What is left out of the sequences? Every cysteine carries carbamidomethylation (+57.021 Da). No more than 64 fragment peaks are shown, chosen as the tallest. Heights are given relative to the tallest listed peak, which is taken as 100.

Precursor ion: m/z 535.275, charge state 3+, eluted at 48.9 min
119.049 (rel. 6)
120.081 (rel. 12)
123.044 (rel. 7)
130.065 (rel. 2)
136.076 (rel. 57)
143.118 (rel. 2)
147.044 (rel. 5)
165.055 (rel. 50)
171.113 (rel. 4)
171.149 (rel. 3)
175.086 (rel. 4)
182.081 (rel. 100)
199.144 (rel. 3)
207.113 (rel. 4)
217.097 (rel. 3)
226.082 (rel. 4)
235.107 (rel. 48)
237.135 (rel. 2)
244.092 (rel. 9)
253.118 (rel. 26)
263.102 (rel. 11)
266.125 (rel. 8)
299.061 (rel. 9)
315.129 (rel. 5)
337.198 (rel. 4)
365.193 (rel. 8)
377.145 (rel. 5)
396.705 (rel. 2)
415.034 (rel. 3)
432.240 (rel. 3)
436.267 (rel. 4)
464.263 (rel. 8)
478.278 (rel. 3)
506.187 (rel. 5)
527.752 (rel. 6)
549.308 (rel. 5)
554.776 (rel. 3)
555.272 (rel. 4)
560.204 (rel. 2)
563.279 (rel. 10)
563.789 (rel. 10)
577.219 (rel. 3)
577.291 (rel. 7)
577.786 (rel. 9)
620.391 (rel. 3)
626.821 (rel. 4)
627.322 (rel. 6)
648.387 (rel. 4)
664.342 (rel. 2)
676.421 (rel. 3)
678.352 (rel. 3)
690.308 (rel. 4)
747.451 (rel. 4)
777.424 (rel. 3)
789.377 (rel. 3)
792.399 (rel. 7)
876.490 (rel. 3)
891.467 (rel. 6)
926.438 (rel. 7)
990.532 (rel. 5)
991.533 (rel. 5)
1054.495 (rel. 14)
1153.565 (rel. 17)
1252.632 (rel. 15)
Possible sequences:
1. DFNEALVHQVVVAY (confident)
Calculated mass: 1602.8042 Da
Share of listed intensity explained: 68%
Bond coverage: 12 of 13
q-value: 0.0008
Termini: one end was not made by the enzyme
Order not fixed by the main ion series: D1-F2
Peak labels: immonium F at 120.08; immonium Y at 136.08; int(VA-CO) at 143.12; int(VA) at 171.11; int(VV-CO) at 171.15; y1 at 182.08; int(VV) at 199.14; int(NE-H2O) at 226.08; a2 at 235.11; int(VH) at 237.14; int(NE) at 244.09; y2 at 253.12; b2 at 263.10; int(HQ) at 266.13; int(NEA) at 315.13; int(VHQ) at 365.19; b3 at 377.15; int(VHQV) at 464.26; int(LVHQ) at 478.28; b4 at 506.19; b9 2+ at 527.75; b5-NH3 at 560.20; b5 at 577.22; b10 2+ at 577.29; b11 2+ at 626.82; b11 2+ isotope at 627.32; b6 at 690.31; b7 at 789.38; b8 at 926.44; b9 at 1054.50; b10 at 1153.57; b11 at 1252.63

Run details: Experimental condition: method: data-dependent acquisition. Enzymatic digestion was performed using trypsin. Fragmentation | HCD.